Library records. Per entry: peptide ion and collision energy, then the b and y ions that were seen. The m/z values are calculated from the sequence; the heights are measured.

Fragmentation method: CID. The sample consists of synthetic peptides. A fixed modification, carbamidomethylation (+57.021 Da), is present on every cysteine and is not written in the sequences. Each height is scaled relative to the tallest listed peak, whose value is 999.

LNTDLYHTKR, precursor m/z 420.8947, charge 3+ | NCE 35
[152.111, 1] <y2 2+>; [175.119, 17] <y1>; [228.134, 121] <b2>
[271.164, 15] <y4 2+>; [303.214, 5] <y2>; [329.182, 24] <b3>
[352.696, 30] <y5 2+>; [409.238, 935] <y6 2+>; [429.211, 739] <b7 2+>
[444.209, 19] <b4>; [466.751, 88] <y7 2+>; [479.735, 17] <b8 2+>
[517.275, 999] <y8 2+>; [541.320, 16] <y4>; [543.783, 20] <b9 2+>
[574.296, 397] <y9 2+>; [704.384, 3] <y5>; [720.356, 1] <b6>
[817.468, 1] <y6>; [857.415, 21] <b7>; [932.495, 1] <y7>

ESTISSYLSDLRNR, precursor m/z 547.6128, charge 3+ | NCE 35
[175.119, 4] <y1>; [217.082, 12] <b2>; [223.135, 4] <y3 2+>
[279.677, 42] <y4 2+>; [289.162, 3] <y2>; [318.130, 7] <b3>
[337.191, 41] <y5 2+>; [380.707, 122] <y6 2+>; [431.214, 14] <b4>
[437.249, 196] <y7 2+>; [445.263, 4] <y3>; [558.347, 9] <y4>
[562.296, 999] <y9 2+>; [605.278, 5] <b6>; [662.354, 153] <y11 2+>
[673.374, 4] <y5>; [712.878, 188] <y12 2+>; [756.394, 24] <y13 2+>
[760.406, 3] <y6>; [768.341, 3] <b7>; [873.490, 1] <y7>
[881.425, 2] <b8>; [968.457, 1] <b9>; [1036.553, 2] <y8>
[1083.484, 2] <b10>; [1196.568, 1] <b11>

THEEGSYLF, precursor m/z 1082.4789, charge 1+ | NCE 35
[368.156, 23] <b3>; [442.234, 3] <y3>; [497.199, 46] <b4>
[529.266, 2] <y4>; [554.221, 27] <b5>; [586.287, 2] <y5>
[641.253, 91] <b6>; [715.330, 30] <y6>; [804.316, 399] <b7>
[844.372, 54] <y7>; [917.400, 999] <b8>; [981.431, 16] <y8>